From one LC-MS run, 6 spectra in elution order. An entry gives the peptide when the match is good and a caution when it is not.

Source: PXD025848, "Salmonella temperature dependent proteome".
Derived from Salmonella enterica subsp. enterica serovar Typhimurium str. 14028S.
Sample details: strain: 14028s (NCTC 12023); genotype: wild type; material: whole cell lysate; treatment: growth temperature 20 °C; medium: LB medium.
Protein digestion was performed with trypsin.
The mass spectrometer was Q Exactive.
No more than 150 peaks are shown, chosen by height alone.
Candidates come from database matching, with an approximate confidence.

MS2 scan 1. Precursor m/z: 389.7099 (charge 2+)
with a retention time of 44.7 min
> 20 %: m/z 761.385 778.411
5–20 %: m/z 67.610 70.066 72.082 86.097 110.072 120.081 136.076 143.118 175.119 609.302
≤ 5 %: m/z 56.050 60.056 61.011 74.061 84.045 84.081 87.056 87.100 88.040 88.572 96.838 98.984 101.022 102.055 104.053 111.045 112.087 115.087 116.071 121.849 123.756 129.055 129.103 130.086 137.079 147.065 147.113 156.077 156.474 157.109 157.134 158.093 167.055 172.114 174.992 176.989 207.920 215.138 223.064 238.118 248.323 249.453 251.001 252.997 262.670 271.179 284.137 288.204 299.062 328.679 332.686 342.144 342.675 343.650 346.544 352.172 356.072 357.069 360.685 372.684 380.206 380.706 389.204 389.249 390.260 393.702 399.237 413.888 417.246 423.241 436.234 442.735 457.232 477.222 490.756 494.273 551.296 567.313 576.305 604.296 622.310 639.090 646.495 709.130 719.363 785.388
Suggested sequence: no confident match

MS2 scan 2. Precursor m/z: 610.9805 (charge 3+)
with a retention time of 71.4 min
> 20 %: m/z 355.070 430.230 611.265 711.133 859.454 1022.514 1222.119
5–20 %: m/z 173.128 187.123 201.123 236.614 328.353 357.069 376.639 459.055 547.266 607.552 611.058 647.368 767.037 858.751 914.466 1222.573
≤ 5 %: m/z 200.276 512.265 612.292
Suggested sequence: LSEPTAEMIEKANELR
Probability correct: 25%
Explained peaks: 859.454 = y7, 430.230 = y7^2, 201.123 = b2, 173.128 = a2

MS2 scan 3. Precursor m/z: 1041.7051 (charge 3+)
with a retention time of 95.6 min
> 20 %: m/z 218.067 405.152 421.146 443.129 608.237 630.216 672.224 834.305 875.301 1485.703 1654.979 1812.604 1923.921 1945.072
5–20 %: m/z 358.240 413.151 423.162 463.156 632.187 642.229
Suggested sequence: none found

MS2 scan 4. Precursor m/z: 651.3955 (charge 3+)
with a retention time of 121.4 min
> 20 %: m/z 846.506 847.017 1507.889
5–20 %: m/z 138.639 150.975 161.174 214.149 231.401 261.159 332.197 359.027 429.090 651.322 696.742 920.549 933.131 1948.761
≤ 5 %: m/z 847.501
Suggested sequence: IFALPVIEQLTPVLSRR
Probability correct: 40%
Other contenders: IFALPVIEQITPVLSRR (20%)
Leucine and isoleucine cannot be told apart here.
Explained peaks under the best match: 1507.889 = y13, 846.506 = y15^2, 261.159 = b2, 332.197 = b3

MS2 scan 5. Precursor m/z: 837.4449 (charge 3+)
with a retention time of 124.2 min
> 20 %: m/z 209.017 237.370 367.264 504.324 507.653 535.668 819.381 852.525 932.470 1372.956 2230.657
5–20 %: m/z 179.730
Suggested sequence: VAALVGEVLPDGMVNIIGVGSC(cam)PSR
Probability correct: 60%
Explained peaks: 819.381 = y8, 932.470 = y9, 852.525 = b9

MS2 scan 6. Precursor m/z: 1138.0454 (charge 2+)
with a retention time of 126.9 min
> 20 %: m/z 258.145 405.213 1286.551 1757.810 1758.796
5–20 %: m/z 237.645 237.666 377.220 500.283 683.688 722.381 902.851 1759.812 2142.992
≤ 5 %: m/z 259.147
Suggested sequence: SAVFIPFAGVTQTWDEYTDK
Probability correct: 60%
Explained peaks: 1286.551 = y10, 1757.810 = y15, 258.145 = b3, 405.213 = b4, 500.283 = b5-18, 377.220 = a4, 259.147 = b3 iso1